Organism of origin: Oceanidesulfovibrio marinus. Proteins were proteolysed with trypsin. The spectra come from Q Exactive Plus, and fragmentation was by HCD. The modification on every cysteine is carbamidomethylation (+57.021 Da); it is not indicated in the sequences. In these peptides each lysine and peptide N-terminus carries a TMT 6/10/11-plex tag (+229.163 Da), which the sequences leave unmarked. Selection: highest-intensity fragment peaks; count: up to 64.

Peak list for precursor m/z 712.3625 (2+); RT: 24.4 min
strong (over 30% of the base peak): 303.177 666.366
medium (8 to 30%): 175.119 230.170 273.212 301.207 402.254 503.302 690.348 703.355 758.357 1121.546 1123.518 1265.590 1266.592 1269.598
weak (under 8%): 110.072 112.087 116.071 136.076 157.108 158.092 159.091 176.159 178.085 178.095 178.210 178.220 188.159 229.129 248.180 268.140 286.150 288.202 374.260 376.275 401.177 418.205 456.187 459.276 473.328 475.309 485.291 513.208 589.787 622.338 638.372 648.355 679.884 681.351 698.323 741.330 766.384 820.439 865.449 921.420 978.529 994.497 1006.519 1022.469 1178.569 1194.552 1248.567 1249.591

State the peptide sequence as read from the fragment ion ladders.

Neutral mass 1422.710 Da (precursor m/z 712.3625, 2+).

We read the y series from the C-terminus, starting from water plus a proton (19.018):
y1 175.119: +156.101 = R
y? 303.177: +128.058 = a gap (could be Q, or A + G, in either order)
y? 418.205: +115.028 = D
y? 758.357: +340.152 = an open gap
y? 921.420: +163.063 = Y
y? 1022.469: +101.049 = T
y? 1123.518: +101.049 = T
The gap from the last y ion to the whole peptide (MH+) is 300.20, which corresponds to A with the terminal +229.16

b series from the N-terminal end, starting value H+ (1.007):
b1 301.207: +300.200 = A with the terminal +229.16
b2 402.254: +101.047 = T
b3 503.302: +101.048 = T
b4 666.366: +163.064 = Y
b6 820.439: +154.073 = a gap (could be G + P, in either order)
b7 1006.519: +186.080 = W
b8 1121.546: +115.027 = D
b9 1178.569: +57.023 = G
From the last b ion to the whole peptide (MH+ - H2O): 227.14 = a gap (could be A + R, or L/I + N, or Q + V, in either order)

Across the two ladders, b 1178.569 to the complement of y 175.119: 71.04 = A

Putting the steps together: ATTY<gap 154.073>WDGAR. This is not a full sequence.

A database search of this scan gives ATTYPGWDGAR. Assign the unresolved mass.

The gap of 154.073 is PG, calculated 154.074.
Its calculated mass is 1422.709 Da, and the precursor gives 1422.710.

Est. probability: 99%
Fragment assignments: 175.119: y1, 303.177: y3, 418.205: y4, 758.357: y7, 921.420: y8, 1022.469: y9, 1123.518: y10, 301.207: b1, 402.254: b2, 503.302: b3, 666.366: b4, 820.439: b6, 1006.519: b7, 1121.546: b8, 1178.569: b9, 157.108: y1-H2O, 158.092: y1-NH3, 229.129: y2-NH3, 286.150: y3-NH3, 401.177: y4-NH3, 741.330: y7-NH3, 485.291: b3-H2O, 648.355: b4-H2O, 273.212: a1, 374.260: a2, 475.309: a3, 638.372: a4, 978.529: a7, 703.355: precursor-H2O^2, 456.187: int(PGWD), 513.208: int(PGWDG), 112.087: imm R-NH3, 136.076: imm Y, 159.091: imm W, 230.170: cleaved tag